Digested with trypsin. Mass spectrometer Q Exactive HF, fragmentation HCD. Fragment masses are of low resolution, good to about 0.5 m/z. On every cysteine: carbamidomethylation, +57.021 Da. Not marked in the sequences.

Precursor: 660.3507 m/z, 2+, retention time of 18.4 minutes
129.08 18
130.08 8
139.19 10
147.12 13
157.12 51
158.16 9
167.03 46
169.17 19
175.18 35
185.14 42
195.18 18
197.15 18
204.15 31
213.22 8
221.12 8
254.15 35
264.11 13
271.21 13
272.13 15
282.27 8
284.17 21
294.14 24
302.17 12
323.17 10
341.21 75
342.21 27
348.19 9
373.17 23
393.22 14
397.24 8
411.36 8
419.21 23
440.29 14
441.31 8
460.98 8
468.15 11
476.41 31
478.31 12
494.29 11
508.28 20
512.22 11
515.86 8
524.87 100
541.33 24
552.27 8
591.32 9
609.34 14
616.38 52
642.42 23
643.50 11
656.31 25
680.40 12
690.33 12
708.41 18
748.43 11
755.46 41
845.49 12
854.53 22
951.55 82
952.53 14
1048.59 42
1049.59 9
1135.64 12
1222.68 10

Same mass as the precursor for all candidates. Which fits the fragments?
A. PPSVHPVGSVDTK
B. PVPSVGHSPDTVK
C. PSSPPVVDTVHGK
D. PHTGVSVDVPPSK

PSSPPVVDTVHGK, choice C. Count of matched b and y ions: 4 for A, 4 for B, 16 for C and 5 for D.

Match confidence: 99%
Interpreted peaks: 129.08 y1-H2O | 147.12 y1 | 157.12 a2 | 167.03 b2-H2O | 185.14 b2 | 204.15 y2 | 254.15 b3-H2O | 272.13 b3 | 323.17 y3-H2O | 341.21 y3 | 440.29 y4 | 476.41 y9²⁺ | 515.86 y10-H2O²⁺ | 524.87 y10²⁺ | 541.33 y5 | 656.31 y6 | 755.46 y7 | 854.53 y8 | 951.55 y9 | 952.53 y9 isotope | 1048.59 y10 | 1049.59 y10 isotope | 1135.64 y11 | 1222.68 y12